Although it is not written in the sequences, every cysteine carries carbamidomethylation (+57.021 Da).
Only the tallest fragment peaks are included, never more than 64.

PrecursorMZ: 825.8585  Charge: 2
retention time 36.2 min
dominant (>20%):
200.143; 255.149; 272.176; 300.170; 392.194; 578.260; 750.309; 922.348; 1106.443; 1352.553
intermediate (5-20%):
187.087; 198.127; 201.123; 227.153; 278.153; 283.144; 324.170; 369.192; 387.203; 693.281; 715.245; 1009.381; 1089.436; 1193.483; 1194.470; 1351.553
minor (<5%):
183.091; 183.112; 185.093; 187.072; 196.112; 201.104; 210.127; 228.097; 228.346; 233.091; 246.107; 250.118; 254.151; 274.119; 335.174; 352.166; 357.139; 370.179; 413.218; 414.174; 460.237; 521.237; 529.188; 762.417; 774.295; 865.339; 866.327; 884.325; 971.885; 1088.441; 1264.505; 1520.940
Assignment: WLSASPSGDGDGEGGMK, probability 99%
Modified residues: none
Chemical formula: C68H103N19O27S
Mass error: +2.0 ppm
Cleavages seen: 14 of 16
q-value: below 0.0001
Measured neutral mass: 1649.702 Da
Annotated peaks: 183.112 (int. LS-H2O) | 185.093 (int. SP) | 187.072 (int. GE) | 201.123 (int. LS) | 228.097 (int. SAS-H2O) | 246.107 (int. SAS) | 272.176 (a_2) | 278.153 (y_2) | 300.170 (b_2) | 335.174 (y_3) | 357.139 (int. PSGD) | 369.192 (b_3-H2O) | 387.203 (b_3) | 392.194 (y_4) | 521.237 (y_5) | 529.188 (int. PSGDGD) | 578.260 (y_6) | 693.281 (y_7) | 750.309 (y_8) | 865.339 (y_9) | 922.348 (y_10) | 1009.381 (y_11) | 1088.441 (y_12-H2O) | 1089.436 (y_12-H2O 13C) | 1106.443 (y_12) | 1193.483 (y_13) | 1264.505 (y_14) | 1351.553 (y_15) | 1352.553 (y_15 13C)

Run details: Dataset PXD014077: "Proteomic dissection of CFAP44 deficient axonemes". Species of origin: Leishmania mexicana MHOM/GT/2001/U1103. The peptides result from digestion with trypsin. Run on Q Exactive, fragmented with HCD.